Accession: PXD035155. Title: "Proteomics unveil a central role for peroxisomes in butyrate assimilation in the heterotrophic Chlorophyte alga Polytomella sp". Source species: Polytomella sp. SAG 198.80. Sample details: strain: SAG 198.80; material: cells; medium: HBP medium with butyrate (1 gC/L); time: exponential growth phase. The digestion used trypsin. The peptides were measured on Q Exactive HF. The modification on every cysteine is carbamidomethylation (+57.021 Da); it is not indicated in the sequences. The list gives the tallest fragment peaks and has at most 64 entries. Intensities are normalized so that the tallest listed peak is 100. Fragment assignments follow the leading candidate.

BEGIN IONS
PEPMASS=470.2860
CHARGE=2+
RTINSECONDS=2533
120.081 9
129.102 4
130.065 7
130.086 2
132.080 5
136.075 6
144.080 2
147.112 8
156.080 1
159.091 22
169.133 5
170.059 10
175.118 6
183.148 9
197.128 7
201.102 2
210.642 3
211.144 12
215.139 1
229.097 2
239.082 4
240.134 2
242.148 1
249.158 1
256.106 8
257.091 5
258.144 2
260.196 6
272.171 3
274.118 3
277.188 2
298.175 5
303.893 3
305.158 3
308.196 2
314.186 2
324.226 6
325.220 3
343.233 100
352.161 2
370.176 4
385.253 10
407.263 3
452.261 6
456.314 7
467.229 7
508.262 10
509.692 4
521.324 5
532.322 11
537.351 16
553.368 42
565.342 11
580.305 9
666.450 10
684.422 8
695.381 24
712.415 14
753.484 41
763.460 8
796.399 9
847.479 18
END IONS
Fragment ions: 147.112 [y1 +K], 343.233 [y3 +PV], 456.314 [y4 +I], 553.368 [y5 +P], 277.188 [y5^2+], 666.450 [y6 +L], 753.484 [y7 +S], 274.118 [b2 +WS], 129.102 [y1-H2O], 130.086 [y1-NH3], 325.220 [y6-NH3^2+], 256.106 [b2-H2O], 169.133 [PV-CO internal], 183.148 [LP-CO internal], 197.128 [PV internal], 211.144 [LP internal], 298.175 [SLP internal], 308.196 [PIP internal], 324.226 [LPI internal], 407.263 [PIPV internal], 159.091 [W immonium]
Assignment: WSLPIPVK, secure
Modifications: none
Precursor mass error: -1.6 ppm
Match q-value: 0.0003
Order not shown by the fragments: P6-V7
Further peaks fit a co-eluting peptide: PRPTIFYFPLR (3+), giving 175.118 [y1], 385.253 [y3], 452.261 [b4], 532.322 [y4], 565.342 [b5], 695.381 [y5], 712.415 [b6]